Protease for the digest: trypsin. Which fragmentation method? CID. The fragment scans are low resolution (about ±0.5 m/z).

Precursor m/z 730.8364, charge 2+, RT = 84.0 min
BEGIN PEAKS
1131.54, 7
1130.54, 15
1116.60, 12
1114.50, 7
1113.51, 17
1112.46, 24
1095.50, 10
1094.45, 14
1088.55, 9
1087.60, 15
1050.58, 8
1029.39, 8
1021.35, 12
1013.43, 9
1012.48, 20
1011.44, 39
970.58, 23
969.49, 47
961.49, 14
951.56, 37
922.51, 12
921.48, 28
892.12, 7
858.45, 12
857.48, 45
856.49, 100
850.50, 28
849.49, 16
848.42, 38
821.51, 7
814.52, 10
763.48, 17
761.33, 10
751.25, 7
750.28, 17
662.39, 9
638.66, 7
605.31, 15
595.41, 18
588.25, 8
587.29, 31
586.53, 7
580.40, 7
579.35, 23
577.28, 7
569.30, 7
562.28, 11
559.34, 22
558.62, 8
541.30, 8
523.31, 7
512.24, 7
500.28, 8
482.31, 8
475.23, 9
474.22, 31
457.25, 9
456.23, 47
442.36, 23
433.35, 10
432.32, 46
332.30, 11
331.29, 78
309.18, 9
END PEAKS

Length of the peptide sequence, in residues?
It has 13 residues.

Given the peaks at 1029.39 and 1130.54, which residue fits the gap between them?
Here the gap is 101.15, a match for threonine (T) with its residue mass of 101.05.

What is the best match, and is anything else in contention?
- EGGTM[Oxidation]IYNFTPSK 0.90

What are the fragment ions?
856.49 is y7; 331.29 is y3; 969.49 is y8; 432.32 is y4; 857.48 is y7 isotope; 1011.44 is b9-H2O; 474.22 is b5-H2O; 587.29 is b6-H2O; 1112.46 is b10-H2O; 970.58 is y8 isotope; 579.35 is y5; 750.28 is b7-H2O; 1130.54 is b10; 605.31 is b6; 1116.60 is y9; 433.35 is y4 isotope; 475.23 is b5-H2O isotope; 588.25 is b6-H2O isotope; 1029.39 is b9; 577.28 is a6; 751.25 is b7-H2O isotope; 1131.54 is b10 isotope; 580.40 is y5 isotope

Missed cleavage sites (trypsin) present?
The peptide contains none.

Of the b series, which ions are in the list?
b6, b9 and b10.

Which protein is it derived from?
YkuD domain-containing protein (B9G79_01655, A0A1Z3N4G4, Bdellovibrio bacteriovorus), residues 364 to 376.

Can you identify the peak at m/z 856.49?
Assignment for m/z 856.49: y7, i.e. the last 7 residues (YNFTPSK), charge 1+.